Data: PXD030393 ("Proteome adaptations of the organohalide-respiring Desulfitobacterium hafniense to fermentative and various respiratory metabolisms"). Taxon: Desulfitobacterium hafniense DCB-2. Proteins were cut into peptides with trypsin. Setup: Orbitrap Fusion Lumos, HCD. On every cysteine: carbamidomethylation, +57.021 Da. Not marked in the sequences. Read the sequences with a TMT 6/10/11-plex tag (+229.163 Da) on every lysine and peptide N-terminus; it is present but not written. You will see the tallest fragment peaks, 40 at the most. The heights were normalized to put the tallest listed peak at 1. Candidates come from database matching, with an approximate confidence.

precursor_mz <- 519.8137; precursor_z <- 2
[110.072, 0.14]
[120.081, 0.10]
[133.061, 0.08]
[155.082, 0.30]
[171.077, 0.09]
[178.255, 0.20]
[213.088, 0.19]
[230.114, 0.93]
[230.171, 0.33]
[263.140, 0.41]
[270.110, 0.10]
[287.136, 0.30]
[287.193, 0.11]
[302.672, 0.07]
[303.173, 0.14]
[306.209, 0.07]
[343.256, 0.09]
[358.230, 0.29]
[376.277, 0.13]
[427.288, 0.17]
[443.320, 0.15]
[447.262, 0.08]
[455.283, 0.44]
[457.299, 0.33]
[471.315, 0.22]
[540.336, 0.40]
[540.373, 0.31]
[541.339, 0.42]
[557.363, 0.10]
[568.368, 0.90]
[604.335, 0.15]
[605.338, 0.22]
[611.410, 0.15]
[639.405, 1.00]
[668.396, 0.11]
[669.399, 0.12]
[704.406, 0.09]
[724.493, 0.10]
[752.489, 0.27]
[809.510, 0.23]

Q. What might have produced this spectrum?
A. GPAIALGPN, probability 0.99

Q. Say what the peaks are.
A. y1 133.061, y2 230.114, y3 287.136, b1 287.193, b3 455.283, b4 568.368, b5 639.405, b6 752.489, b7 809.510, y2-NH3 213.088, y3-NH3 270.110, a3 427.288, a4 540.373, a5 611.410, a6 724.493, internal GP 155.082, intact tag 230.171

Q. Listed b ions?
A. b1, b3, b4, b5, b6 and b7.

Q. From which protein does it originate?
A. Peptidase M42 family protein (Dhaf_2768, B8FX73), residues 254 to 262.